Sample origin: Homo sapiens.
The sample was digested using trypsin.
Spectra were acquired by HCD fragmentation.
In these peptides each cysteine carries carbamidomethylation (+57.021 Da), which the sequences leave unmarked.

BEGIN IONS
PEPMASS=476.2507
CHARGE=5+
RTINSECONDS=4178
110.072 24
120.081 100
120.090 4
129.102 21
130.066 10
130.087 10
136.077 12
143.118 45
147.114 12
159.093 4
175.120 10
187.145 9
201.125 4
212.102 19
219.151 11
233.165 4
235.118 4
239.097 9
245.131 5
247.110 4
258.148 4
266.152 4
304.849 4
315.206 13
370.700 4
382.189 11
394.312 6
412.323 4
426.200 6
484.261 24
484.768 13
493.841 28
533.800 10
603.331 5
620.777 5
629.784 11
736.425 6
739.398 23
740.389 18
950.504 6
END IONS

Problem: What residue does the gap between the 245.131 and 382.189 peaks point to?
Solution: Gap: 137.058 | Match: histidine (H) | Residue mass: 137.059

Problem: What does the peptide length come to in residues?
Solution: 21 amino acid residues.

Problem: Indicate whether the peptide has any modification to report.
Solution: Negative.

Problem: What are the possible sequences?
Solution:
1. FPHPFLPNVDFVGGLHCKPAK: 99%

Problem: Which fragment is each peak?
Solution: y1 at 147.114, y3 at 315.206, y5 at 603.331, y6 at 740.389, y6^2+ at 370.700, y9^2+ at 484.261, y10^2+ at 533.800, b2 at 245.131, b3 at 382.189, b6 at 739.398, b8 at 950.504, y1-18 at 129.102, y1-17 at 130.087, y2-17 at 201.125, PNVD internal at 426.200, H immonium at 110.072, F immonium at 120.081

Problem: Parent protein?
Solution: UDP-glucuronosyltransferase 2B10 (UGT2B10, P36537), residues 265 to 285.

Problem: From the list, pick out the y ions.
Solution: y1, y3, y5, y6, y9 and y10.

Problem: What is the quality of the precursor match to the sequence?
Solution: The computed m/z is 476.2513; the error is therefore -1.3 ppm.